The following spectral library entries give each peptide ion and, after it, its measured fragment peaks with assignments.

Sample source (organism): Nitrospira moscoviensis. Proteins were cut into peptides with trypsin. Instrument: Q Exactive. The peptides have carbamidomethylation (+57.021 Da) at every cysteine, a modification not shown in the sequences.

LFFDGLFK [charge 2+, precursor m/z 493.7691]
70.066 : 6
72.010 : 16
72.014 : 7
72.081 : 6
75.254 : 3
84.081 : 6 (K-NH3 immonium)
86.097 : 100 (L/I immonium)
92.907 : 4
93.782 : 2
96.940 : 4
97.703 : 3
99.044 : 3
120.080 : 95 (F immonium)
129.102 : 13 (y1-H2O)
130.065 : 4
136.075 : 6
147.112 : 6 (y1)
175.119 : 3
192.997 : 3
209.029 : 4
233.163 : 32 (a2)
261.159 : 4 (b2)
263.104 : 5
265.292 : 3
267.148 : 5 (int. FF-CO)
276.169 : 3 (y2-H2O)
286.138 : 9 (int. DGL)
294.180 : 21 (y2)
295.144 : 4 (int. FF)
301.006 : 3
320.122 : 13 (int. FDG)
387.201 : 3
405.211 : 8
433.207 : 8 (int. FDGL)
464.282 : 11 (y4)
579.309 : 6 (y5)
691.080 : 3
726.377 : 13 (y6)
756.381 : 3
762.250 : 3
873.450 : 4 (y7)
943.031 : 4
985.558 : 3
Assignment confidence: firm

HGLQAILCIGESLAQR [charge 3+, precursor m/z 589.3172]
127.085 : 4
129.102 : 10
130.064 : 4
130.085 : 5
131.117 : 8
133.043 : 39 (C(cam) immonium)
133.085 : 10
136.075 : 17
141.101 : 5
147.112 : 7
157.132 : 4 (int. AI-CO)
159.090 : 7
166.060 : 11
171.111 : 7 (int. GL)
173.127 : 5 (int. SL-CO)
175.118 : 43 (y1)
183.112 : 6 (int. SL-H2O)
185.128 : 5 (int. AI)
185.164 : 7
186.086 : 7
186.123 : 5
187.071 : 7 (int. GE)
187.107 : 31
187.143 : 4
195.087 : 5 (b2)
197.128 : 4
199.179 : 10 (int. IL-CO)
200.102 : 5 (int. QA)
201.122 : 7 (int. SL)
218.617 : 5 (b4(2+))
223.156 : 4
227.173 : 9 (int. IL)
229.117 : 6
234.122 : 7
235.117 : 5
246.092 : 4
246.125 : 21 (int. LC-CO)
247.107 : 15
251.149 : 17
254.134 : 4 (b5(2+))
265.116 : 18
268.138 : 4
274.121 : 9 (int. LC)
286.149 : 8 (y2-NH3)
296.195 : 5
296.680 : 10
303.176 : 11 (y2)
304.160 : 4
308.169 : 7 (b3)
310.677 : 8 (b6(2+))
312.155 : 5
313.187 : 4 (int. LQA)
316.166 : 4
331.140 : 4 (int. CIG)
346.223 : 7
356.147 : 6
357.188 : 5 (y3-NH3)
364.232 : 13
367.220 : 6 (b7(2+))
370.207 : 5 (int. GLQA)
374.212 : 19 (y3)
388.186 : 4
401.732 : 5
436.229 : 15 (b4)
441.239 : 4
462.268 : 5
479.268 : 7 (a5)
487.298 : 12 (y4)
493.180 : 4
499.778 : 4
507.265 : 62 (b5)
530.327 : 8
556.305 : 4
559.303 : 16
568.812 : 7
574.330 : 37 (y5)
582.306 : 4
592.358 : 11 (a6)
620.349 : 69 (b6)
620.442 : 6
703.371 : 15 (y6)
705.441 : 6 (a7)
733.434 : 31 (b7)
742.375 : 4 (y7-H2O)
760.390 : 100 (y7)
772.451 : 5
780.387 : 5
802.451 : 17
831.425 : 5
835.741 : 5
849.487 : 7
865.455 : 4
873.476 : 35 (y8)
893.459 : 21 (b8)
901.490 : 6
978.465 : 4
998.548 : 59
1033.504 : 17 (y9)
1135.610 : 5
1147.589 : 5
Assignment confidence: firm

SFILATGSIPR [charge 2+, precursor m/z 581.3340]
86.097 : 100 (L/I immonium)
92.913 : 3
101.071 : 2
105.808 : 2
106.736 : 2
110.071 : 5
112.086 : 3 (R-NH3 immonium)
115.087 : 3
117.591 : 2
118.484 : 2
120.081 : 13 (F immonium)
127.086 : 3
129.102 : 3
140.081 : 3
141.102 : 2
153.366 : 3
155.132 : 2
156.663 : 2
157.133 : 5 (int. LA-CO)
173.128 : 4
175.118 : 13 (y1)
183.148 : 3 (int. IP-CO)
185.128 : 4 (int. LA)
199.179 : 12 (int. IL-CO)
207.112 : 64 (a2)
211.142 : 2 (int. IP)
213.055 : 2
227.175 : 6 (int. IL)
233.164 : 3 (int. FI-CO)
235.106 : 69 (b2)
255.143 : 18 (y2-NH3)
261.160 : 3 (int. FI)
272.170 : 19 (y2)
287.174 : 2
301.050 : 3
303.169 : 3
309.111 : 2
341.501 : 2
348.191 : 25 (b3)
348.794 : 2
391.233 : 2
398.736 : 4 (y8-H2O(2+))
411.544 : 2
412.217 : 3
434.919 : 2
468.529 : 3
472.284 : 5 (y4)
513.314 : 3
525.300 : 3
529.307 : 24 (y5)
586.840 : 2
630.355 : 32 (y6)
683.377 : 6 (y7-H2O)
701.392 : 53 (y7)
796.460 : 4 (y8-H2O)
814.475 : 44 (y8)
836.189 : 3
927.551 : 10 (y9)
Assignment confidence: firm

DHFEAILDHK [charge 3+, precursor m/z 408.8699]
86.097 : 100 (L/I immonium)
93.070 : 7
102.055 : 7 (E immonium)
105.070 : 4
110.071 : 15 (H immonium)
117.582 : 5
120.080 : 15 (F immonium)
121.065 : 14
129.102 : 18 (y1-H2O)
130.065 : 5
130.086 : 11 (y1-NH3)
136.075 : 13
147.112 : 25 (y1)
156.076 : 5
159.091 : 6
165.075 : 5
167.034 : 5
170.059 : 7
171.077 : 5
175.118 : 22
183.112 : 23
184.049 : 4
185.164 : 6
199.070 : 6
201.123 : 4
203.918 : 4
211.107 : 6
213.159 : 6
215.136 : 5
218.149 : 11
243.132 : 11
253.091 : 21 (b2)
273.001 : 6
274.185 : 10
284.169 : 11 (y2)
293.927 : 5
312.153 : 8
365.217 : 19
381.044 : 8
387.269 : 28
400.156 : 7 (b3)
476.248 : 11
486.337 : 21
487.330 : 5
494.260 : 12 (y4-H2O)
512.281 : 7 (y4)
529.198 : 10 (b4)
599.418 : 9
629.396 : 5
717.389 : 5
759.147 : 4
836.127 : 5
Assignment confidence: firm

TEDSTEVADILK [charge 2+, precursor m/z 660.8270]
101.071 : 13
102.055 : 12 (E immonium)
110.071 : 50
120.065 : 8
120.080 : 22
123.544 : 8
126.711 : 7
127.086 : 26
129.102 : 54 (y1-H2O)
129.660 : 7
130.086 : 25 (y1-NH3)
133.999 : 8
136.061 : 20
136.075 : 17
140.070 : 22
142.741 : 7
147.112 : 38 (y1)
150.193 : 8
153.067 : 7
155.081 : 20
159.091 : 22
166.324 : 7
168.065 : 17
171.112 : 9
175.118 : 51
185.091 : 25
185.164 : 9
199.179 : 65
201.125 : 9
203.102 : 100 (a2)
209.037 : 9
212.102 : 9
213.087 : 11 (b2-H2O)
218.452 : 6
226.118 : 7
227.174 : 77
231.097 : 71 (b2)
233.164 : 17
234.145 : 11
243.131 : 7
245.076 : 9
252.096 : 8
260.196 : 22 (y2)
261.159 : 11
300.152 : 11 (int. EVA)
318.128 : 9 (a3)
321.174 : 10
322.152 : 14
346.123 : 31 (b3)
359.170 : 8
385.252 : 44
389.714 : 10
433.154 : 8 (b4)
470.321 : 8
486.267 : 10
488.300 : 9 (y4)
491.749 : 17
528.255 : 8
532.220 : 9
544.469 : 8
559.339 : 15 (y5)
645.401 : 13
653.364 : 33
658.411 : 13 (y6)
693.738 : 8
732.418 : 12
746.418 : 11
768.391 : 15
787.450 : 8 (y7)
829.479 : 27
874.445 : 10
875.459 : 11
883.413 : 24
888.488 : 9 (y8)
942.477 : 8
971.536 : 14
975.538 : 14 (y9)
982.489 : 33
987.549 : 16
1058.549 : 12
1090.550 : 19 (y10)
1095.568 : 33
1101.605 : 11
1307.134 : 9
Assignment confidence: firm